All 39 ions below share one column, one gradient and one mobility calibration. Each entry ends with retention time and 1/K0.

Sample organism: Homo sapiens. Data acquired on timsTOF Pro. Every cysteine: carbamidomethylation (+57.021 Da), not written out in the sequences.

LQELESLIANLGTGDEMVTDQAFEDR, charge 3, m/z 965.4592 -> 1/K0 1.021, RT 102.5 min
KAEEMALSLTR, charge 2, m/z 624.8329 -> 1/K0 0.926, RT 38.4 min
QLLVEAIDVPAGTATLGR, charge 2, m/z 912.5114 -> 1/K0 1.140, RT 78.6 min
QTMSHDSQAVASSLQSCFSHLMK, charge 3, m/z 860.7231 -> 1/K0 1.129, RT 67.8 min
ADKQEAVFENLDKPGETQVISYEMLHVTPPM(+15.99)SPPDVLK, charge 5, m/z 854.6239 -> 1/K0 1.007, RT 83.6 min
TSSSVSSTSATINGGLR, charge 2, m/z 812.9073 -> 1/K0 1.039, RT 36.5 min
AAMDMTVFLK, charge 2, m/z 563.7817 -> 1/K0 0.897, RT 70.9 min
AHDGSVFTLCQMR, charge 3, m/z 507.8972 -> 1/K0 0.769, RT 47.0 min
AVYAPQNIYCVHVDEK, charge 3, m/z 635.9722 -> 1/K0 0.893, RT 51.2 min
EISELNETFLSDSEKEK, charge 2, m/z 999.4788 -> 1/K0 1.169, RT 54.9 min
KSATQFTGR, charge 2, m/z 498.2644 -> 1/K0 0.830, RT 3.6 min
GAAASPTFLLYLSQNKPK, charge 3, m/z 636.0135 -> 1/K0 0.955, RT 68.5 min
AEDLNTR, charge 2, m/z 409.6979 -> 1/K0 0.761, RT 7.1 min
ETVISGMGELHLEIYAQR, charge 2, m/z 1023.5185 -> 1/K0 1.237, RT 74.4 min
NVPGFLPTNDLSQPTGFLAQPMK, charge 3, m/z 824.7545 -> 1/K0 1.061, RT 89.8 min
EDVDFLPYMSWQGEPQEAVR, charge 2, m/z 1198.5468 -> 1/K0 1.264, RT 89.0 min
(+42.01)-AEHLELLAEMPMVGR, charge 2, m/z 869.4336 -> 1/K0 1.114, RT 90.6 min
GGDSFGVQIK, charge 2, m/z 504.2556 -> 1/K0 0.848, RT 41.4 min
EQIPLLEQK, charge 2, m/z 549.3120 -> 1/K0 0.894, RT 51.2 min
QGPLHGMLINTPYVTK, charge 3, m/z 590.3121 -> 1/K0 0.868, RT 57.7 min
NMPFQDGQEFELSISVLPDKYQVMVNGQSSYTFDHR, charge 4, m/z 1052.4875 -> 1/K0 1.196, RT 94.2 min
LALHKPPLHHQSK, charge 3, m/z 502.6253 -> 1/K0 0.808, RT 14.0 min
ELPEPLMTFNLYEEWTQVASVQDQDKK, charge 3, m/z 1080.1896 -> 1/K0 1.209, RT 103.8 min
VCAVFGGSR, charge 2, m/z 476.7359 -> 1/K0 0.827, RT 30.2 min
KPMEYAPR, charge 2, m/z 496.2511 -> 1/K0 0.866, RT 16.6 min
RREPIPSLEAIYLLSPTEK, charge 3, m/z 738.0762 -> 1/K0 0.912, RT 74.3 min
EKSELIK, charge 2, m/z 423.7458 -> 1/K0 0.812, RT 3.4 min
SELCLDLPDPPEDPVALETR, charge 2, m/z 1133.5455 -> 1/K0 1.244, RT 85.0 min
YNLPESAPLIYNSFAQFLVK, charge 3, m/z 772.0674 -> 1/K0 1.008, RT 105.9 min
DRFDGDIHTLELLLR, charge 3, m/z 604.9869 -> 1/K0 0.881, RT 83.4 min
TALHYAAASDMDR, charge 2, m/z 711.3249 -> 1/K0 0.984, RT 30.7 min
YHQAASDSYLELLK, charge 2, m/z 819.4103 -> 1/K0 1.102, RT 56.6 min
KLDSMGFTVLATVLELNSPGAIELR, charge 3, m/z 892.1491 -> 1/K0 1.009, RT 107.2 min
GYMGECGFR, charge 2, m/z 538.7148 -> 1/K0 0.867, RT 35.5 min
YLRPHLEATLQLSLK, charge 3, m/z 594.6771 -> 1/K0 0.936, RT 58.9 min
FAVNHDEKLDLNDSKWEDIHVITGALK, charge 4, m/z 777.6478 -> 1/K0 0.995, RT 69.5 min
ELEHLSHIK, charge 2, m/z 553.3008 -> 1/K0 0.902, RT 21.4 min
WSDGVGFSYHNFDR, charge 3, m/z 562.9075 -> 1/K0 0.835, RT 54.6 min
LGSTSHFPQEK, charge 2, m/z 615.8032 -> 1/K0 0.923, RT 22.2 min